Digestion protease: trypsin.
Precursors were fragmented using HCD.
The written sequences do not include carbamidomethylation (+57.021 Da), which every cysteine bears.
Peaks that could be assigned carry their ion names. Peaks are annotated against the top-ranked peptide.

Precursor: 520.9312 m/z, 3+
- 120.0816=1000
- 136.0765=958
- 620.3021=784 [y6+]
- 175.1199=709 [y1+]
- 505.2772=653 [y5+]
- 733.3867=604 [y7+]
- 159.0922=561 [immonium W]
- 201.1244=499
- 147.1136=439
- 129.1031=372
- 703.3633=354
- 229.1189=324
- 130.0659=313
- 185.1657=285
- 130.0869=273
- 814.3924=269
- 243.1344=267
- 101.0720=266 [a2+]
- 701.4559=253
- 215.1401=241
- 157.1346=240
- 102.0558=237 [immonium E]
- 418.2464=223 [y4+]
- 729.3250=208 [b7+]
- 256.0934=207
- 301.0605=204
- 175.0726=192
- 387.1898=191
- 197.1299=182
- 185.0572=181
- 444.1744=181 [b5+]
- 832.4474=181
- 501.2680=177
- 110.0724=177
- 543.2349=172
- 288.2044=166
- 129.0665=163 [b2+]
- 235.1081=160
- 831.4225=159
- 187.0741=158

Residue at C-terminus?
Residue: arginine (R).

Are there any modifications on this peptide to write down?
No reportable modification.

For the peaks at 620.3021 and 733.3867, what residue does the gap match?
The two peaks differ by 113.0846; this matches leucine or isoleucine (L/I), residue mass 113.0841.

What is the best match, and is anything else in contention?
AGEDAVWVLDSGSVR 99%

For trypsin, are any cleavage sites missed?
Zero.

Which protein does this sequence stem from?
Sulfhydryl oxidase 2 (QSOX2, Q6ZRP7), residues 58 to 72.

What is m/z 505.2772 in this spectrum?
The ion y5+ accounts for m/z 505.2772: the last 5 residues (SGSVR), charge 1+.

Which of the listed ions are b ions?
b2, b5 and b7.